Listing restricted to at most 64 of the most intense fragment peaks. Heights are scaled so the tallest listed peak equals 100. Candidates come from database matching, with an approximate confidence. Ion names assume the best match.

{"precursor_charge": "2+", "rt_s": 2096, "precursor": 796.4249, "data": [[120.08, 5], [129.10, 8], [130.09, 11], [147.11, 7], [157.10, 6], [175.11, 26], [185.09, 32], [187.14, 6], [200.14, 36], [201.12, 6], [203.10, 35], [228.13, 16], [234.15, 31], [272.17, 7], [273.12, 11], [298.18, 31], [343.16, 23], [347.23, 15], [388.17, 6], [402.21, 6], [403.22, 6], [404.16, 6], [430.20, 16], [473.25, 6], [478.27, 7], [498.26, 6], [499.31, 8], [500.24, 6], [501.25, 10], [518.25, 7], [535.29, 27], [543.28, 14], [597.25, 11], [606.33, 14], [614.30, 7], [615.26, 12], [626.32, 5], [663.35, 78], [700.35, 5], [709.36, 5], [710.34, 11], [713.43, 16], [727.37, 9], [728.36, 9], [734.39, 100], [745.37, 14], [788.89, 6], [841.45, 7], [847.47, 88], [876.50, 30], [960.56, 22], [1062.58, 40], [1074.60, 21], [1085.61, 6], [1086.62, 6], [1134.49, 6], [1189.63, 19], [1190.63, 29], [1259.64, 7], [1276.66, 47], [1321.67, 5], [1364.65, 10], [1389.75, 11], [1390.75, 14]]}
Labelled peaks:
y1-H2O: 129.10
y1-NH3: 130.09
y1: 147.11
a2: 175.11
b2-H2O: 185.09
internal NL-CO: 200.14
internal LS: 201.12
b2: 203.10
internal NL: 228.13
y2: 234.15
b3-H2O: 298.18
internal DNL: 343.16
y3: 347.23
b4: 403.22
internal LSDN: 430.20
y4: 478.27
b5-H2O: 500.24
b5: 518.25
y5: 535.29
y6: 606.33
b6-NH3: 615.26
y7: 663.35
b7-H2O: 727.37
y8: 734.39
b7: 745.37
y9: 847.47
y10: 960.56
y11: 1074.60
y12: 1189.63
y13-NH3: 1259.64
y13: 1276.66
y14: 1389.75
y14 isotope: 1390.75
Potential peptides:
1) TTLSDNLLAGAGMISK | secure
Modified residues: none
Theoretical neutral mass: 1590.8287 Da
Error: +4.1 ppm
Matched intensity: 72%
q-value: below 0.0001
Protein: Elongation factor 2 (fusA, Q6LXI2)
Organism: Methanococcus maripaludis
Precursor neutral mass: 1590.835 Da
Further peaks fit a co-eluting peptide: TGNMQWYTINLPR/2 at m/z 797.39, with y2 272.17, b3 273.12, b4 404.16, y6 713.43, y7 876.50, y8 1062.58, y9 1190.63, y10 1321.67

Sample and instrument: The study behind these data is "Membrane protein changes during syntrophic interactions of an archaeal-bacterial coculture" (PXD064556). The study's record names Nitratidesulfovibrio vulgaris str. Hildenborough and Methanococcus maripaludis S2. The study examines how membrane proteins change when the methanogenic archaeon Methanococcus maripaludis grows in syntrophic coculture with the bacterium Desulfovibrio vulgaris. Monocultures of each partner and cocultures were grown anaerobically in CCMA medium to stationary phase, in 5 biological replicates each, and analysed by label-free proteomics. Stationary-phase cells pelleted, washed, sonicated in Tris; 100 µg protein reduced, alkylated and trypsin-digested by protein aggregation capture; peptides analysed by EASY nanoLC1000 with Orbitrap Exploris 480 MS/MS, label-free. Sample details: treatment: monoculture; material: whole cells; medium: CCMA medium, anaerobic, 37 °C; time: stationary phase. Digestion enzyme: trypsin. Spectra from Orbitrap Exploris 480, fragmentation method HCD.